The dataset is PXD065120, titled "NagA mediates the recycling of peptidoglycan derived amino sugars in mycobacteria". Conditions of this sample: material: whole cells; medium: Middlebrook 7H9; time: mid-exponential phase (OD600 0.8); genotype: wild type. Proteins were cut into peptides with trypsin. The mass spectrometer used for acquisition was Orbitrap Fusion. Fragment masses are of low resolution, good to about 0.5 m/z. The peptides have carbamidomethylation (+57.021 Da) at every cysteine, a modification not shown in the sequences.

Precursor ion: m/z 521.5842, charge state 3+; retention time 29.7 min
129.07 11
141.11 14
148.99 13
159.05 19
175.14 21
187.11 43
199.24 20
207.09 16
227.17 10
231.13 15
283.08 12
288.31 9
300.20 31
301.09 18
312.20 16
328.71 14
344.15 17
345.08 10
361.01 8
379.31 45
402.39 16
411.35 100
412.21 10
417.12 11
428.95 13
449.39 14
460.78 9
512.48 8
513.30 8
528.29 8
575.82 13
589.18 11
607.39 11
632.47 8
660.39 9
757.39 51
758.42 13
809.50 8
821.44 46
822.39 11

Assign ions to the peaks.
175.14 -> y1 +R | 312.20 -> y2 +H | 821.44 -> y7 | 411.35 -> y7(2+) | 460.78 -> y8(2+) +V | 575.82 -> y10(2+) +DD | 632.47 -> y11(2+) +I | 187.11 -> b2 +GE | 300.20 -> b3 +L | 528.29 -> b5 +ID | 513.30 -> b10-H2O(2+) | 159.05 -> a2 | 822.39 -> y7 isotope

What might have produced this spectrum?
GELIDDVPGM(+15.99)AHHR
Estimated confidence: 99%

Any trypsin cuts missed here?
Zero.

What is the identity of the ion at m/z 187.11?
Identity of m/z 187.11: b2 - the first 2 residues (GE), charge 1+.

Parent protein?
NAD(P)H dehydrogenase (quinone) (MSMEG_1735, A0QT69), residues 117 to 130.

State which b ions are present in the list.
b2, b3 and b5.